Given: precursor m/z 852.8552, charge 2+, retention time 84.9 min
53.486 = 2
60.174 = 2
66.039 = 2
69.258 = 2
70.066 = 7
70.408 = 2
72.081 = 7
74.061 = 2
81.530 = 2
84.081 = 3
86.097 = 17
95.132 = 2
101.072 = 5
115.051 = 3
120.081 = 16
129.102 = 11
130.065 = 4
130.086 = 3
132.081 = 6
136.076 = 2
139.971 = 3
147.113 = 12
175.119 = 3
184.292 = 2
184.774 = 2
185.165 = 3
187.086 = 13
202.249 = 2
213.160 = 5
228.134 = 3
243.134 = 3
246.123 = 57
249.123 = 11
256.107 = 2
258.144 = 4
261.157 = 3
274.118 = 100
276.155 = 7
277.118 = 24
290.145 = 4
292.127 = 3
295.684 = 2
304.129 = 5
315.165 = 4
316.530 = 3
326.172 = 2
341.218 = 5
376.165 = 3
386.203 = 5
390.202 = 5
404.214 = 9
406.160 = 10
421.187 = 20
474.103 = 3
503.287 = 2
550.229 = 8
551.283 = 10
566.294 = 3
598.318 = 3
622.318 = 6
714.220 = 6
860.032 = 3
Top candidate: SWFEESDSDAFQEK, probability 99%
Mods: none | Chemical formula: C75H101N17O29 | Precursor error: +0.4 ppm | Bonds covered: 8 of 13 | From protein: Glucosidase II subunit alpha (CNAG_04033, J9VH90) | Taxon: Cryptococcus neoformans | Residues whose order the peaks leave open: S1-W2, E5-D9
What each peak is:
84.08  K-NH3 immonium
101.07  Q immonium
120.08  F immonium
129.10  y1-H2O
130.09  y1-NH3
147.11  y1
246.12  a2
249.12  int FE-CO
256.11  b2-H2O
258.14  y2-H2O
274.12  b2
276.16  y2
277.12  int FE
386.20  y3-H2O
404.21  y3
406.16  int FEE
421.19  b3
550.23  b4
551.28  y4
622.32  y5

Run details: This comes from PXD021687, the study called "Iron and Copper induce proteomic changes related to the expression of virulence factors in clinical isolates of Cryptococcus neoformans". The specimen is from Cryptococcus neoformans VNI. The sample: strain: clinical isolate 2807 (VNI); material: cytoplasmic protein extract of yeast cells; medium: minimal medium. Cleaved with trypsin. Tandem mass spectra were obtained on Q Exactive HF.